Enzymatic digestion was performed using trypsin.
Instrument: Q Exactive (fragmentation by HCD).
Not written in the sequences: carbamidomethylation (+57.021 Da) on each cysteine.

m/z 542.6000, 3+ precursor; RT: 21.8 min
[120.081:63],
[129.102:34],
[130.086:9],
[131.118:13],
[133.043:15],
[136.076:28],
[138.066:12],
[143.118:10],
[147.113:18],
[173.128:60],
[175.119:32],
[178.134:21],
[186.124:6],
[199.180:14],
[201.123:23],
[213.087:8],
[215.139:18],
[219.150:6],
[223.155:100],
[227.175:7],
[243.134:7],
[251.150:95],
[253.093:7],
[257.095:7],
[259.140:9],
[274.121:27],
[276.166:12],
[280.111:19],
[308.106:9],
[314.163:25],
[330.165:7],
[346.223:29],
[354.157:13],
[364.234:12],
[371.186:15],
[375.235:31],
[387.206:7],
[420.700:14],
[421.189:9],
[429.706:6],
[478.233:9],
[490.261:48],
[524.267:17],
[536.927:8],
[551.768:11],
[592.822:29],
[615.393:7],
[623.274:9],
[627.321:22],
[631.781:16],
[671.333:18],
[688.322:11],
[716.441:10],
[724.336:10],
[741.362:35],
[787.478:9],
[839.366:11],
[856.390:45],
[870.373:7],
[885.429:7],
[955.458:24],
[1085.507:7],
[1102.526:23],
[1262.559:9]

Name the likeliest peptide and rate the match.
#1 HLLCFVDNHDVTR | high

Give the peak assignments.
120.081 imm. F | 133.043 imm. C(cam) | 173.128 int. VT-CO | 175.119 y1 | 199.180 int. LL-CO | 201.123 int. VT | 223.155 a2 | 227.175 int. LL | 251.150 b2 | 253.093 int. HD | 259.140 y2-NH3 | 274.121 int. LC | 276.166 y2 | 280.111 int. CF-CO | 308.106 int. CF | 314.163 y5++ | 346.223 b3-H2O | 364.234 b3 | 371.186 y6++ | 375.235 y3 | 387.206 int. LLC | 421.189 int. LCF | 478.233 y8++ | 490.261 y4 | 524.267 b4 | 536.927 precursor-NH3+++ | 551.768 y9++ | 623.274 y10-NH3++ | 627.321 y5 | 631.781 y10++ | 671.333 b5 | 688.322 y11++ | 724.336 y6-NH3 | 741.362 y6 | 839.366 y7-NH3 | 856.390 y7 | 885.429 b7 | 955.458 y8 | 1085.507 y9-NH3 | 1102.526 y9 | 1262.559 y10

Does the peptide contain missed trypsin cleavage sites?
No.

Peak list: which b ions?
b2, b3, b4, b5 and b7.